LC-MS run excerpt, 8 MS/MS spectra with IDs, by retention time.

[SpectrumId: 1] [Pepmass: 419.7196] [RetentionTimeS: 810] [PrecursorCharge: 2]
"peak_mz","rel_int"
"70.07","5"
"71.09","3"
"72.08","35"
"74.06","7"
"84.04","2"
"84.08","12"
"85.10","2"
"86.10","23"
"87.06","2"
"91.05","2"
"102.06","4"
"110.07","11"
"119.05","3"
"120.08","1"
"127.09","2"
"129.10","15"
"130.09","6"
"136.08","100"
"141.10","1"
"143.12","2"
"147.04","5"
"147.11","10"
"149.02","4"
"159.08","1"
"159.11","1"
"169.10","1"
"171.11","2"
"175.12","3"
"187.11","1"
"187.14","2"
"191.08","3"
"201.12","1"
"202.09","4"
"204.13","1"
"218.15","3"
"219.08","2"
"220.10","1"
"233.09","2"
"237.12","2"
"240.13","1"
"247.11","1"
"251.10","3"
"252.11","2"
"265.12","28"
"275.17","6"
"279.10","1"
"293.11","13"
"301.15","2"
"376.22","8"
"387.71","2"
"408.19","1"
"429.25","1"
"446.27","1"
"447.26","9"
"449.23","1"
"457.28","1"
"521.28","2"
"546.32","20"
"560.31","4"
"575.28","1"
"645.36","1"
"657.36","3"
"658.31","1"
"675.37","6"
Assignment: YEVATGAK
Conf.: 0.99
Modifications: none; Bonds covered: 7 of 7; Source protein: Phosphoglucomutase (Cthe_1265, A3DEW8); Location: 504-511; Organism: Acetivibrio thermocellus; Precursor neutral mass: 837.425 Da; Order not shown by the fragments: none
What each peak is: 147.11 -> y1 +K, 218.15 -> y2 +A, 275.17 -> y3 +G, 376.22 -> y4 +T, 447.26 -> y5 +A, 546.32 -> y6 +V, 675.37 -> y7 +E, 293.11 -> b2 +YE, 129.10 -> y1-H2O, 130.09 -> y1-NH3, 201.12 -> y2-NH3, 429.25 -> y5-H2O, 657.36 -> y7-H2O, 265.12 -> a2, 143.12 -> VA-CO internal, 159.08 -> TG internal, 171.11 -> VA internal, 301.15 -> ATGA internal, 72.08 -> immonium V, 74.06 -> immonium T, 84.04 -> immonium E-H2O, 84.08 -> immonium K-NH3, 102.06 -> immonium E, 136.08 -> immonium Y

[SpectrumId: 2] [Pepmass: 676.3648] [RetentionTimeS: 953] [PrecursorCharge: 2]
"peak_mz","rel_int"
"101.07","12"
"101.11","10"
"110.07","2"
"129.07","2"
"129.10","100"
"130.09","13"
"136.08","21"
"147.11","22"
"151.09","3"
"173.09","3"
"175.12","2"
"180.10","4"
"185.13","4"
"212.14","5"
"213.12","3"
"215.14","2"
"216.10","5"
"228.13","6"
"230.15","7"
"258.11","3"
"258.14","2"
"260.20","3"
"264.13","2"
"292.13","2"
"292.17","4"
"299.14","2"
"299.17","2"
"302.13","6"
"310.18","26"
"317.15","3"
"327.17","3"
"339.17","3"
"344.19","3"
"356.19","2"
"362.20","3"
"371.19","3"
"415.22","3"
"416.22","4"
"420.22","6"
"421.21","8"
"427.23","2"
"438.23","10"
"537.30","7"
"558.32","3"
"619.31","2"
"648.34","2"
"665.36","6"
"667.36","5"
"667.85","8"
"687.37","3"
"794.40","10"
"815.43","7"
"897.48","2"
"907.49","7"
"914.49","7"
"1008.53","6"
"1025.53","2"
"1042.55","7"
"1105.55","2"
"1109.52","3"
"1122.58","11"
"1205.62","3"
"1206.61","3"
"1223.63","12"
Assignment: KTNTLEQVQYK
Conf.: 0.99
Modifications: none; Bonds covered: 10 of 10; Source protein: Pyruvate carboxyltransferase (Cthe_3157, A3DK73); Location: 7-17; Organism: Acetivibrio thermocellus; Precursor neutral mass: 1350.715 Da; Order not shown by the fragments: none
What each peak is: 147.11 -> y1 +K, 310.18 -> y2 +Y, 438.23 -> y3 +Q, 537.30 -> y4 +V, 665.36 -> y5 +Q, 794.40 -> y6 +E, 907.49 -> y7 +L, 1008.53 -> y8 +T, 1122.58 -> y9 +N, 1223.63 -> y10 +T, 230.15 -> b2 +KT, 344.19 -> b3 +N, 558.32 -> b5 +TL, 687.37 -> b6 +E, 815.43 -> b7 +Q, 914.49 -> b8 +V, 1042.55 -> b9 +Q, 1205.62 -> b10 +Y, 129.10 -> y1-H2O, 130.09 -> y1-NH3, 292.17 -> y2-H2O, 420.22 -> y3-H2O, 421.21 -> y3-NH3, 648.34 -> y5-NH3, 1105.55 -> y9-NH3, 212.14 -> b2-H2O, 213.12 -> b2-NH3, 327.17 -> b3-NH3, 427.23 -> b4-H2O, 1025.53 -> b9-NH3, 101.11 -> a1, 667.36 -> parent-H2O(2+), 667.85 -> parent-NH3(2+), 215.14 -> TL internal, 216.10 -> TN internal, 228.13 -> QV internal, 258.11 -> EQ internal, 264.13 -> QY-CO internal, 292.13 -> QY internal, 299.14 -> TNT-H2O internal, 317.15 -> TNT internal, 356.19 -> QVQ internal, 371.19 -> LEQ internal, 101.07 -> immonium Q, 136.08 -> immonium Y, 1206.61 -> b10 isotope

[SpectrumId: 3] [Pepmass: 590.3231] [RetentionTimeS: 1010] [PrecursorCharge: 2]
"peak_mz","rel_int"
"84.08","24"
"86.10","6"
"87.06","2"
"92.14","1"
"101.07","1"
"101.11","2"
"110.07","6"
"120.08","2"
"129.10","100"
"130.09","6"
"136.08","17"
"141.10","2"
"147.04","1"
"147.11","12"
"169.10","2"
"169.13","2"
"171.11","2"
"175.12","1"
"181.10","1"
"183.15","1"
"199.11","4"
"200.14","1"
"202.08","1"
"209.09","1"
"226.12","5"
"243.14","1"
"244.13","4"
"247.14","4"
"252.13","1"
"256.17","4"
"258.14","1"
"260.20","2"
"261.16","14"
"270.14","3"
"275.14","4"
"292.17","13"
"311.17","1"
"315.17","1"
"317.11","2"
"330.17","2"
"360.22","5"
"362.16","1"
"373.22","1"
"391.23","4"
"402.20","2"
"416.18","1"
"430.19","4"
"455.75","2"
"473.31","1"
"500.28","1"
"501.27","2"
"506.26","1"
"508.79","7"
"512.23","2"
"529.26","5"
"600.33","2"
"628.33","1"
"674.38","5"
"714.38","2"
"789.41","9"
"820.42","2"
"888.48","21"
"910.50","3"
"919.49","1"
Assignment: TPAPVNPEVQK
Conf.: 0.90
Modifications: none; Bonds covered: 5 of 10; Source protein: Conserved carboxylase region (Cthe_0701, A3DDA7); Location: 379-389; Organism: Acetivibrio thermocellus; Precursor neutral mass: 1178.632 Da; Order not shown by the fragments: T1-P2, P4-V5, P7-Q10
What each peak is: 147.11 -> y1 +K, 600.33 -> y5, 714.38 -> y6 +N, 910.50 -> y8 +PV, 455.75 -> y8(2+), 199.11 -> b2 +TP, 270.14 -> b3 +A, 129.10 -> y1-H2O, 130.09 -> y1-NH3, 258.14 -> y2-NH3, 181.10 -> b2-H2O, 252.13 -> b3-H2O, 171.11 -> a2, 84.08 -> immonium K-NH3, 87.06 -> immonium N, 101.07 -> immonium Q, 101.11 -> immonium K

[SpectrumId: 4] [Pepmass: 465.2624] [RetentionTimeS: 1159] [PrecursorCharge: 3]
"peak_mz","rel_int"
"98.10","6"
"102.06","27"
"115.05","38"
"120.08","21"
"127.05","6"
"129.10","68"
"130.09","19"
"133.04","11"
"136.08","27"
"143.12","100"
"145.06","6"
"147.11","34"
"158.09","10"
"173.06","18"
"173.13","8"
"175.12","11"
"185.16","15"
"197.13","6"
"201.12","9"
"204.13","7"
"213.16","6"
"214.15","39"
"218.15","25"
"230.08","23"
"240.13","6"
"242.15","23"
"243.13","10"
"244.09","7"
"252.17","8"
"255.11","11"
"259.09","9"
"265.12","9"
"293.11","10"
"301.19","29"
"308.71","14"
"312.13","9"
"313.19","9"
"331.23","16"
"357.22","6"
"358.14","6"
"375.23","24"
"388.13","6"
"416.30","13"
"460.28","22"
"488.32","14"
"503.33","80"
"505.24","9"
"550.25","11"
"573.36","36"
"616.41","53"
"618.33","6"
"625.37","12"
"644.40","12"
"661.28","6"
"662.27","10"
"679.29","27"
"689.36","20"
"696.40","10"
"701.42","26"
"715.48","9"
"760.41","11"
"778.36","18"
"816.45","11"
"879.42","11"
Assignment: KYEEEVLSLRK
Conf.: 0.99
Modifications: none; Bonds covered: 6 of 10; Source protein: L-rhamnose isomerase (rhaA, L7VQ35); Location: 415-425; Organism: Thermoclostridium stercorarium; Precursor neutral mass: 1392.765 Da; Order not shown by the fragments: K1-E4, L9-R10
What each peak is: 147.11 -> y1 +K, 416.30 -> y3 +LR, 503.33 -> y4 +S, 252.17 -> y4(2+), 616.41 -> y5 +L, 308.71 -> y5(2+), 715.48 -> y6 +V, 550.25 -> b4, 679.29 -> b5 +E, 778.36 -> b6 +V, 129.10 -> y1-H2O, 130.09 -> y1-NH3, 661.28 -> b5-H2O, 662.27 -> b5-NH3, 357.22 -> SLR internal, 388.13 -> EEE internal, 102.06 -> immonium E, 136.08 -> immonium Y
Further peaks fit a co-eluting peptide: GGEGGLELAK, charge 2, m/z 465.75; its peaks: 115.05 -> b2, 218.15 -> y2, 244.09 -> b3, 331.23 -> y3, 358.14 -> b5, 460.28 -> y4, 573.36 -> y5, 816.45 -> y8

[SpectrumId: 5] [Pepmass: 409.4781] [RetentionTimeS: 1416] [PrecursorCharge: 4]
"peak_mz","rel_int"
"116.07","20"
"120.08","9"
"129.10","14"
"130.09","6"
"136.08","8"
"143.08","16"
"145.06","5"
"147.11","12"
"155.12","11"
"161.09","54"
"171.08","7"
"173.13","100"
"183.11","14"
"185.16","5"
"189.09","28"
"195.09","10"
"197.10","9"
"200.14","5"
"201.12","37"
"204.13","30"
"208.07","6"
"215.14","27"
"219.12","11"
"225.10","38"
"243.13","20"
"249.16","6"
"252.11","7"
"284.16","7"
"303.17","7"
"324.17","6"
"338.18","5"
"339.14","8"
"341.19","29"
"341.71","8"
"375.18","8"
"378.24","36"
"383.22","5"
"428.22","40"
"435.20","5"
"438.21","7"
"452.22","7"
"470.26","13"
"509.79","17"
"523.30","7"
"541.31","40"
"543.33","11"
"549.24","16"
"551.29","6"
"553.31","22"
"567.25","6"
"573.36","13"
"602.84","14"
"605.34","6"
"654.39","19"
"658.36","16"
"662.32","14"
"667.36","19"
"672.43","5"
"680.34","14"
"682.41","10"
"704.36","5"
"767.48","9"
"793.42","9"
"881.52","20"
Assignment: TSLEVSHNLLLSHGK
Conf.: 0.99
Modifications: none; Bonds covered: 13 of 14; Source protein: Beta-glucosidase A (bglA, P26208); Location: 189-203; Organism: Acetivibrio thermocellus; Precursor neutral mass: 1633.883 Da; Order not shown by the fragments: T1-S2
What each peak is: 147.11 -> y1 +K, 204.13 -> y2 +G, 341.19 -> y3 +H, 428.22 -> y4 +S, 541.31 -> y5 +L, 654.39 -> y6 +L, 767.48 -> y7 +L, 881.52 -> y8 +N, 509.79 -> y9(2+) +H, 553.31 -> y10(2+) +S, 602.84 -> y11(2+) +V, 667.36 -> y12(2+) +E, 189.09 -> b2 +TS, 129.10 -> y1-H2O, 130.09 -> y1-NH3, 324.17 -> y3-NH3, 523.30 -> y5-H2O, 658.36 -> y12-H2O(2+), 171.08 -> b2-H2O, 284.16 -> b3-H2O, 161.09 -> a2, 338.18 -> LSH internal, 339.14 -> SHN internal, 438.21 -> VSHN internal, 452.22 -> SHNL internal

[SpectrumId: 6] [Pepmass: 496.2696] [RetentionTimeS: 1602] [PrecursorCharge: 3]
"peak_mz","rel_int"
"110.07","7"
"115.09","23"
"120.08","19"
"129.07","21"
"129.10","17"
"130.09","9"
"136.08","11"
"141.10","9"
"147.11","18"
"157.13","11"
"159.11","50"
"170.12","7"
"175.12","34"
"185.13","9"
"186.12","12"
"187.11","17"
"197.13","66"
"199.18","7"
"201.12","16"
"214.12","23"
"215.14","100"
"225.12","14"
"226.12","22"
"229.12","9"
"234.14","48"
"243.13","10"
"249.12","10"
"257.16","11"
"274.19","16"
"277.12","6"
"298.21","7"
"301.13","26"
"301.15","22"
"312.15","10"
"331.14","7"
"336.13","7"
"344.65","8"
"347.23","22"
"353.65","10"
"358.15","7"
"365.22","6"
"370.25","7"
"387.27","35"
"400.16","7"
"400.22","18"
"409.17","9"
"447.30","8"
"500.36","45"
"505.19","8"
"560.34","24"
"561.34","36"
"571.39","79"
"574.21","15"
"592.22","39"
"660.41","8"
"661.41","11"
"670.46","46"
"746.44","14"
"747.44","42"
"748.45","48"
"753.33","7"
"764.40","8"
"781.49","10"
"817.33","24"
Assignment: YHGM[Oxidation]SPQVALLVR
Conf.: 0.99
Modifications: oxidation on M4; Bonds covered: 10 of 12; Source protein: Tryptophan synthase beta chain 2 (trpB2, O27520); Location: 338-350; Organism: Methanothermobacter thermautotrophicus; Precursor neutral mass: 1485.787 Da; Order not shown by the fragments: Y1-H2, P6-Q7
What each peak is: 175.12 -> y1 +R, 274.19 -> y2 +V, 387.27 -> y3 +L, 500.36 -> y4 +L, 571.39 -> y5 +A, 670.46 -> y6 +V, 301.13 -> b2 +YH, 358.15 -> b3 +G, 505.19 -> b4 +M[Oxidation], 592.22 -> b5 +S, 817.33 -> b7 +PQ, 409.17 -> b7(2+), 257.16 -> y2-NH3, 370.25 -> y3-NH3, 781.49 -> y7-NH3, 574.21 -> b5-H2O, 336.13 -> b6-H2O(2+), 753.33 -> b7-CH4SO, 400.16 -> b7-H2O(2+), 298.21 -> ALL internal, 110.07 -> immonium H, 136.08 -> immonium Y

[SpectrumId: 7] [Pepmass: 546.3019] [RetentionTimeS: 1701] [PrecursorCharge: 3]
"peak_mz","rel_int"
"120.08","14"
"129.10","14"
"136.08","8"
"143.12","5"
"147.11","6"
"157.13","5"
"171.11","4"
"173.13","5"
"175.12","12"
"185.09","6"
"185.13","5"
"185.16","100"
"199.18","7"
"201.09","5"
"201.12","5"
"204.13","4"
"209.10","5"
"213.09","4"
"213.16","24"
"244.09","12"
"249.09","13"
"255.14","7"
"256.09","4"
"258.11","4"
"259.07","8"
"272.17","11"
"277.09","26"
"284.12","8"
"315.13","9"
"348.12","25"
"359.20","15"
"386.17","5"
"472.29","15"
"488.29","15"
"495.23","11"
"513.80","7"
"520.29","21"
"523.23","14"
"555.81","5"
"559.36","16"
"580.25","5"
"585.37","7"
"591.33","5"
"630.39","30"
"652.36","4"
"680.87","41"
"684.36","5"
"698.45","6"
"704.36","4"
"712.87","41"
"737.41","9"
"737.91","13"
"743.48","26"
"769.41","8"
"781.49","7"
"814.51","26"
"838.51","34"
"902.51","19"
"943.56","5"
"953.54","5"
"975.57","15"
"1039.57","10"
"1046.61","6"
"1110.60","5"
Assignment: VLGGEAAHGM[Oxidation]LILSPR
Conf.: 0.99
Modifications: oxidation on M10; Bonds covered: 13 of 15; Source protein: phosphoserine transaminase (Cthe_0295, A3DC54); Location: 191-206; Organism: Acetivibrio thermocellus; Precursor neutral mass: 1635.884 Da; Order not shown by the fragments: G4-E5, G9-M10
What each peak is: 175.12 -> y1 +R, 272.17 -> y2 +P, 359.20 -> y3 +S, 472.29 -> y4 +L, 585.37 -> y5 +I, 698.45 -> y6 +L, 902.51 -> y8 +GM[Oxidation], 1039.57 -> y9 +H, 520.29 -> y9(2+), 1110.60 -> y10 +A, 555.81 -> y10(2+), 591.33 -> y11(2+) +A, 684.36 -> y13(2+) +GE, 712.87 -> y14(2+) +G, 769.41 -> y15(2+) +L, 213.16 -> b2 +VL, 255.14 -> y2-NH3, 781.49 -> y7-CH4SO, 838.51 -> y8-CH4SO, 975.57 -> y9-CH4SO, 488.29 -> y9-CH4SO(2+), 1046.61 -> y10-CH4SO, 652.36 -> y13-CH4SO(2+), 680.87 -> y14-CH4SO(2+), 737.41 -> y15-CH4SO(2+), 185.16 -> a2, 244.09 -> GGE internal, 258.11 -> GEA internal, 315.13 -> GGEA internal, 737.91 -> y15-CH4SO(2+) isotope

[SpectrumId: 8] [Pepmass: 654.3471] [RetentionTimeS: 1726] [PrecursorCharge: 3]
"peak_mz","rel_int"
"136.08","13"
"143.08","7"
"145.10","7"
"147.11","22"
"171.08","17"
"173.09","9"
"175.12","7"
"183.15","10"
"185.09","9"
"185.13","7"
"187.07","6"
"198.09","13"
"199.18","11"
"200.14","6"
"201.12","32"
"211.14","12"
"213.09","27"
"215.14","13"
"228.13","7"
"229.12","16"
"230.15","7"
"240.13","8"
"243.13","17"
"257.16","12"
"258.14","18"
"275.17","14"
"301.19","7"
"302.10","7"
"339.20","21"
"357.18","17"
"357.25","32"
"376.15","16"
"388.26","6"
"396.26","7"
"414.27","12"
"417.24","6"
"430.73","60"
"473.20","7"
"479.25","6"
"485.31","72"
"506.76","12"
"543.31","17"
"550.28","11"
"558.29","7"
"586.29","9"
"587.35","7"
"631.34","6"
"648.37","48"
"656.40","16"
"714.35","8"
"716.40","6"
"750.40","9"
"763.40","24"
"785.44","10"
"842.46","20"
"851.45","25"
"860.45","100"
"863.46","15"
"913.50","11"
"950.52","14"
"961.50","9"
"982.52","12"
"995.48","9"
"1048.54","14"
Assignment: ATKIEIEGASTPDYPLQK
Conf.: 0.99
Modifications: none; Bonds covered: 16 of 17; Source protein: Asparagine--tRNA ligase (asnS, A3DBI2); Location: 94-111; Organism: Acetivibrio thermocellus; Precursor neutral mass: 1960.019 Da; Order not shown by the fragments: A1-T2
What each peak is: 147.11 -> y1 +K, 275.17 -> y2 +Q, 388.26 -> y3 +L, 485.31 -> y4 +P, 648.37 -> y5 +Y, 763.40 -> y6 +D, 860.45 -> y7 +P, 430.73 -> y7(2+), 961.50 -> y8 +T, 1048.54 -> y9 +S, 173.09 -> b2 +AT, 301.19 -> b3 +K, 414.27 -> b4 +I, 543.31 -> b5 +E, 656.40 -> b6 +I, 785.44 -> b7 +E, 842.46 -> b8 +G, 913.50 -> b9 +A, 257.16 -> y2-H2O, 258.14 -> y2-NH3, 631.34 -> y5-NH3, 396.26 -> b4-H2O, 982.52 -> b10-H2O, 145.10 -> a2, 183.15 -> PL-CO internal, 185.09 -> PD-CO internal, 187.07 -> EG internal, 211.14 -> PL internal, 213.09 -> PD internal, 215.14 -> IE-CO internal, 230.15 -> TK internal, 243.13 -> IE internal, 339.20 -> PLQ internal, 357.18 -> ASTP internal, 376.15 -> PDY internal, 473.20 -> PDYP internal, 586.29 -> PDYPL internal, 714.35 -> PDYPLQ internal, 136.08 -> immonium Y

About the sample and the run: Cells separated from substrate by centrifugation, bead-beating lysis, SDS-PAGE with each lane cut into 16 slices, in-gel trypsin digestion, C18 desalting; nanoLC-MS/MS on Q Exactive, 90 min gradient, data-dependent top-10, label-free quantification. Sample details: organism: SEM1b microbial consortium (Ruminiclostridium thermocellum, Coprothermobacter proteolyticus, Methanothermobacter thermautotrophicus and others); material: cells from culture; medium: spruce cellulose medium; time: 23 h. The digest was prepared with trypsin. Data were collected with HCD fragmentation on Q Exactive.